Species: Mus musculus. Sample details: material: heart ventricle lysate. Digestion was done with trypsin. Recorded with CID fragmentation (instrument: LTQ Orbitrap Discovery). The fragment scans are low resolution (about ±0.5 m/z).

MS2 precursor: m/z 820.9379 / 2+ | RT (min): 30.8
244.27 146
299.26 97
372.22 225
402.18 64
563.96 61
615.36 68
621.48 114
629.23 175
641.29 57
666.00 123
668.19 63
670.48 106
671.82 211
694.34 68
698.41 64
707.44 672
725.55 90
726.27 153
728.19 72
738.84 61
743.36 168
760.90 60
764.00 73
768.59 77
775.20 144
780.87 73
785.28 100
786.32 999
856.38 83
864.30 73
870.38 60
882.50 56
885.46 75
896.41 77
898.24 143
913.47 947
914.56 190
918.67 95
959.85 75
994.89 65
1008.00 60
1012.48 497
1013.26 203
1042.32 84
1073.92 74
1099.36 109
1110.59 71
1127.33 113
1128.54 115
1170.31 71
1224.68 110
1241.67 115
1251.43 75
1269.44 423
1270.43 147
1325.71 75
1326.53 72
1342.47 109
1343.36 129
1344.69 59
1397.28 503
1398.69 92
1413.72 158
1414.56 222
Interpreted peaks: 244.27 -> y2 | 372.22 -> y4 | 615.36 -> y6 | 743.36 -> y7 | 856.38 -> y8 | 913.47 -> y9 | 1012.48 -> y10 | 1127.33 -> y11 | 1241.67 -> y12 | 621.48 -> y12(2+) | 1342.47 -> y13 | 671.82 -> y13(2+) | 1413.72 -> y14 | 707.44 -> y14(2+) | 764.00 -> y15(2+) | 299.26 -> b3 | 629.23 -> b6 | 728.19 -> b7 | 785.28 -> b8 | 898.24 -> b9 | 1269.44 -> b12 | 726.27 -> y7-NH3 | 896.41 -> y9-NH3 | 1110.59 -> y11-NH3 | 1325.71 -> y13-NH3 | 698.41 -> y14-H2O(2+) | 1251.43 -> b12-H2O | 870.38 -> a9 | 914.56 -> y9 isotope | 1270.43 -> b12 isotope
Peptide: [Carbamidomethyl]-GIATNDVGIQKDGAPK
Confidence: 90%
Other candidates: -
Matched intensity: 56%
Bond coverage: 12 of 15
Protein: Electron transfer flavoprotein-ubiquinone oxidoreductase, mitochondrial (Etfdh, Q921G7)
Neutral mass: 1639.861 Da
Order not shown by the fragments: K11-D12, G13-A14, P15-K16